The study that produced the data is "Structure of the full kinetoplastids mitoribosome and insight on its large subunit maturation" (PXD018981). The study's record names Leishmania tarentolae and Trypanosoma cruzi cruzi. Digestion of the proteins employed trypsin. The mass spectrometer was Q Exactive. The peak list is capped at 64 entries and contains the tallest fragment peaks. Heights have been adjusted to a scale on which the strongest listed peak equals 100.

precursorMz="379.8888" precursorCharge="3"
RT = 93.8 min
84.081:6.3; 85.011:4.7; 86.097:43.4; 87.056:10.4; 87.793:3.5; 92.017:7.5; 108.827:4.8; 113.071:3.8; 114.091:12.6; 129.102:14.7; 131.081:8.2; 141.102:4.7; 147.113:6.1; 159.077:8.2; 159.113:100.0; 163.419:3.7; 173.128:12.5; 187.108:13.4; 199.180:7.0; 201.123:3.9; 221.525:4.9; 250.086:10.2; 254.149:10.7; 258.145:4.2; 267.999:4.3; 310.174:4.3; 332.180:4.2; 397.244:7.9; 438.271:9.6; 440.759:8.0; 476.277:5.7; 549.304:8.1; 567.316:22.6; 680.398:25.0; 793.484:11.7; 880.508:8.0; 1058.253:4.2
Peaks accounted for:
147.113,y1+
310.174,y2+
438.271,y3+
567.316,y4+
680.398,y5+
793.484,y6+
397.244,y6++
880.508,y7+
440.759,y7++
476.277,y8++
187.108,b2+
258.145,b3+
129.102,y1-H2O+
549.304,y4-H2O+
159.113,a2+
131.081,int AS-CO
159.077,int AS
173.128,int SL-CO
201.123,int SL
84.081,imm. K-NH3
86.097,imm. L/I
Leading candidate: SVASLIEKYK [99%]
PTMs: none; Chemical formula: C52H88N12O16; Precursor error: +0.4 ppm; Explained intensity: 77%; Precursor neutral mass: 1136.645 Da